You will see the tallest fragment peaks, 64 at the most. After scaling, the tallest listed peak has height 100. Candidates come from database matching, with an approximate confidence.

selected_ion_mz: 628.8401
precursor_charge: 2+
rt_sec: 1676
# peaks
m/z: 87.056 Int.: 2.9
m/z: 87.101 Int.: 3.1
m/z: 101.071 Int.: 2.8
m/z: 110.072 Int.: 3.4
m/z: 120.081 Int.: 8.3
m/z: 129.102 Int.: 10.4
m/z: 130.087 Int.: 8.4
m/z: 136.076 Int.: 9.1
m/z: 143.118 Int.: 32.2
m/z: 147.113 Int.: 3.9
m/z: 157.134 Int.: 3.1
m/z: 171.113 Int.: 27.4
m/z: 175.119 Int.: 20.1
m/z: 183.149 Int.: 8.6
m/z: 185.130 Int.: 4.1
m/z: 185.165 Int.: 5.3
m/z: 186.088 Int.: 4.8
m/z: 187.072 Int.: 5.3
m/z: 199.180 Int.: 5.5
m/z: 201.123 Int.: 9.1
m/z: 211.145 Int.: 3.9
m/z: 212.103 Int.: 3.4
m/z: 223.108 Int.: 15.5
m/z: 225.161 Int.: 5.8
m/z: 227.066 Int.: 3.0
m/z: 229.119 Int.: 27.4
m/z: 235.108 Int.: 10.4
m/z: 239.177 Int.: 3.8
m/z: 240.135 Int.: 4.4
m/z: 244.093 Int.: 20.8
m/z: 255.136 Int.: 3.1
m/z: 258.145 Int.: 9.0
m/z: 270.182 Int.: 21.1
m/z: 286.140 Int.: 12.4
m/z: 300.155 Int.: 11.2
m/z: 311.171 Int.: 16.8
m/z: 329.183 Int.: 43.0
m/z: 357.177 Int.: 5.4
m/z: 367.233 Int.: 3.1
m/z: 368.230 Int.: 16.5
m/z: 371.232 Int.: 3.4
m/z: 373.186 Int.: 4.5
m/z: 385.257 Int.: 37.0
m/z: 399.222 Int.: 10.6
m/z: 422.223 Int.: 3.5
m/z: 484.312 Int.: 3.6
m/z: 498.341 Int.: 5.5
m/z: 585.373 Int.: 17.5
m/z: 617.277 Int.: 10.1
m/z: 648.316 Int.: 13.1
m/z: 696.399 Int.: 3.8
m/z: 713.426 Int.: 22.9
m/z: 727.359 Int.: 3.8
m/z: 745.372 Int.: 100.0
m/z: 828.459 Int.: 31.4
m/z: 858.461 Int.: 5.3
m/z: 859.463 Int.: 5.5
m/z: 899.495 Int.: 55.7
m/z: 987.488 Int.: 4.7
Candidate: GLVELPPETSSK, probability 0.99
Mods: none
Formula: C55H93N13O20
Explained intensity: 34%
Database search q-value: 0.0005
Neutral mass: 1255.666 Da
Ion assignments: 129.102 (y1-H2O) | 130.087 (y1-NH3) | 143.118 (a2) | 147.113 (y1) | 171.113 (b2) | 270.182 (b3) | 373.186 (y7 2+) | 399.222 (b4) | 422.223 (y4) | 648.316 (y6) | 727.359 (y7-H2O) | 745.372 (y7) | 858.461 (y8) | 859.463 (y8 isotope) | 987.488 (y9)

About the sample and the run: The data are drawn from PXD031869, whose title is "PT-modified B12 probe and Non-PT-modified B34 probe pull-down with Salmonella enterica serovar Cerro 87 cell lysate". Organism(s): Salmonella enterica subsp. enterica serovar Cerro. Sample conditions: strain: Cerro 87; material: cell lysate pull-down; medium: LB; treatment: PT-modified DNA probe B12 pull-down. Digestion of the proteins employed trypsin. The instrument in this experiment was Q Exactive.